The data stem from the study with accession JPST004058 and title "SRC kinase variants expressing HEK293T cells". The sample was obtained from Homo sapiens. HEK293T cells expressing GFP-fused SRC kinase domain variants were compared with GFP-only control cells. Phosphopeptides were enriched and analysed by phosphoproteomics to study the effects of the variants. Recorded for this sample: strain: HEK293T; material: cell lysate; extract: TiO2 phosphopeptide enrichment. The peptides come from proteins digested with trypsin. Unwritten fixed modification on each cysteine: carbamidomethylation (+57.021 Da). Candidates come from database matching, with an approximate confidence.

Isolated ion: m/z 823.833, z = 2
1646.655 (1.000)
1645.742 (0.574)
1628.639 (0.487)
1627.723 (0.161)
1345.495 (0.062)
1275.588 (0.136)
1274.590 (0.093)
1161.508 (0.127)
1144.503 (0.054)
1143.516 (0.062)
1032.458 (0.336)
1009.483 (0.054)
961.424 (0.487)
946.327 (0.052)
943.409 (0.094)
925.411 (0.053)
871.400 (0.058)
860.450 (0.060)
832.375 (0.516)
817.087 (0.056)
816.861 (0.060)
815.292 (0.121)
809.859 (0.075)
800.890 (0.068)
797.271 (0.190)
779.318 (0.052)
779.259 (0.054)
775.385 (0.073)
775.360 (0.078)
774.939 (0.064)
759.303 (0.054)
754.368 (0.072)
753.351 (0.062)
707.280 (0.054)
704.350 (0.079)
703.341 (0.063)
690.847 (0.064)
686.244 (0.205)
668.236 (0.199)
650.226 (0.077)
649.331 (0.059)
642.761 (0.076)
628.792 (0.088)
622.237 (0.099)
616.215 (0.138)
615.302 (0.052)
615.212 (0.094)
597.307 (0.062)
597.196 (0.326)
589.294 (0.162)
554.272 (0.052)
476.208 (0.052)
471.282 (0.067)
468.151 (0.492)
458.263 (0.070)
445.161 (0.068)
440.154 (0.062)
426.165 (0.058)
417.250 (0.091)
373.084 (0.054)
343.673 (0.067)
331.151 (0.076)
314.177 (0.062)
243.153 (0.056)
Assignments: b2 = 373.084 | y3 = 417.250 | b3-18 = 468.151 | y5 = 589.294 | b4-18 = 597.196 | b4 = 615.212 | y11-18^2 = 628.792 | b5-18 = 668.236 | b5 = 686.244 | y6 = 703.341 | y12^2 = 759.303 | b6-18 = 797.271 | b6 = 815.292 | y7 = 832.375 | y8-18 = 943.409 | y8 = 961.424 | y9 = 1032.458 | y10 = 1161.508 | y11 = 1274.590 | y11 isotope = 1275.588 | parent = 1646.655
Assignment: EY(+79.97)LEAEENGDLER [99%]
Modified residues: phosphorylation on Y2
Elemental formula: C65H100N17O31P
Theoretical neutral mass: 1645.6509 Da
Intensity explained: 56%
Cleavages seen: 9 of 12
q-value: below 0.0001
Neutral mass: 1645.651 Da
Residues the ladder does not order: G9-D10, L11-R13